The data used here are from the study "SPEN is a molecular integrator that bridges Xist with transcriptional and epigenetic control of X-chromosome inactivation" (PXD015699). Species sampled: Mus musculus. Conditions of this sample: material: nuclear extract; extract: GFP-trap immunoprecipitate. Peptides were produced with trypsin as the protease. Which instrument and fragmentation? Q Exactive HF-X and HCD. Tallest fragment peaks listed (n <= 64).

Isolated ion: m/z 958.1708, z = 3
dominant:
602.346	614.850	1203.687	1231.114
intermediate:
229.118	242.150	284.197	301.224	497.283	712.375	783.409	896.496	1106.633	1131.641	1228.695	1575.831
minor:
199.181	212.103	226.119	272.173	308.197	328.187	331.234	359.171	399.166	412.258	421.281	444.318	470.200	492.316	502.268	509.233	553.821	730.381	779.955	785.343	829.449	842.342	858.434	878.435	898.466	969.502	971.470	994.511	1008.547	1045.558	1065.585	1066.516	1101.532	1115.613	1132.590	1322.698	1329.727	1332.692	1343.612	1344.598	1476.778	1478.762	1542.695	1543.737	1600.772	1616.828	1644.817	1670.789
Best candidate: GLLQPQEDDRIMFTPPDQALYLALK
Certainty: 0.90
Elemental formula: C130H206N32O39S | Error: +2.3 ppm | Explained intensity: 28% | Bond coverage: 6 of 24 | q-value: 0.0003 | Source protein: E3 ubiquitin-protein ligase TRIM71 (Trim71, Q1PSW8) | Measured neutral mass: 2871.491 Da | Stretches of unproven order: G1-L3, P5-T14, P16-Y21, A23-K25
Peak annotations: 284.20 -> b3, 331.23 -> y3, 412.26 -> b4, 444.32 -> y4, 509.23 -> internal-PPDQA, 614.85 -> y11^2, 1131.64 -> y10, 1228.70 -> y11, 1231.11 -> y21^2, 1644.82 -> b14